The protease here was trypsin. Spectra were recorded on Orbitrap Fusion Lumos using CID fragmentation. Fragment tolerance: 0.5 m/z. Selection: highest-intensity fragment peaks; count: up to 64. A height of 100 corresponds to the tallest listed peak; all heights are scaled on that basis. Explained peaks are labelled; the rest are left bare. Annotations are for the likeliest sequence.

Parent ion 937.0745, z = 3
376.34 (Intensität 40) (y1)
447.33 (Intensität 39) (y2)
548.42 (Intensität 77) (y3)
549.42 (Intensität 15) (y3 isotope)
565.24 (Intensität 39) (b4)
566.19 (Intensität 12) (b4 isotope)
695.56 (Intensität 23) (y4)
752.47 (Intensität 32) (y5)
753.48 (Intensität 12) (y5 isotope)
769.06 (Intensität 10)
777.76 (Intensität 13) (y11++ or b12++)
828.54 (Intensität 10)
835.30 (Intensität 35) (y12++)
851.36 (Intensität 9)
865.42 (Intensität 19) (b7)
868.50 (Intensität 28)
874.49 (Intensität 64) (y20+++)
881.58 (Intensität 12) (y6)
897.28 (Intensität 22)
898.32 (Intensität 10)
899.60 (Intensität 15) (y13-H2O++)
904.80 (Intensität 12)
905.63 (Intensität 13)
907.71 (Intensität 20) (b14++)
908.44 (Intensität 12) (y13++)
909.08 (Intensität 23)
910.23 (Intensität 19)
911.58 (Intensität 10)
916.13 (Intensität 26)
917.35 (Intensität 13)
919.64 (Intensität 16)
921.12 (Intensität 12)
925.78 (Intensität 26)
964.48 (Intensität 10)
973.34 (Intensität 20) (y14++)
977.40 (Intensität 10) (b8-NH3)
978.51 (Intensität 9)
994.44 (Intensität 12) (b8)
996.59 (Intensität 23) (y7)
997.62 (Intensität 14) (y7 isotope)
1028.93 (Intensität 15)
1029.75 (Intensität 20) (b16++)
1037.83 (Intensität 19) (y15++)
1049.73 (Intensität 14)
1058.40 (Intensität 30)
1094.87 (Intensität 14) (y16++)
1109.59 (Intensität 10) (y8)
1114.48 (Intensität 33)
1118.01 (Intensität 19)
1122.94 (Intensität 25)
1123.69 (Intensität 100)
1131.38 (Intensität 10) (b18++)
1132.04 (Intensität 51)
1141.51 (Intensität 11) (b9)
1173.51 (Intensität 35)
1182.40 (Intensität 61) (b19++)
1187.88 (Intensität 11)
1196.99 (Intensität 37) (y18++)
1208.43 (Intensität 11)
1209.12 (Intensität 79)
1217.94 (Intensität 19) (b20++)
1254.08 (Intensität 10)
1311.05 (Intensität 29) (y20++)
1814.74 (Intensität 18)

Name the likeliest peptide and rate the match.
[Acetyl]-M[Oxidation]NNFGNEEFDC[Carbamidomethyl]HFLDEGFTAK[TMT6plex]
Confidence: confident, 99%

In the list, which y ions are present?
y1, y2, y3, y4, y5, y6, y7, y8, y12, y13, y14, y15, y16, y18 and y20.

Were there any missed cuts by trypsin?
Zero.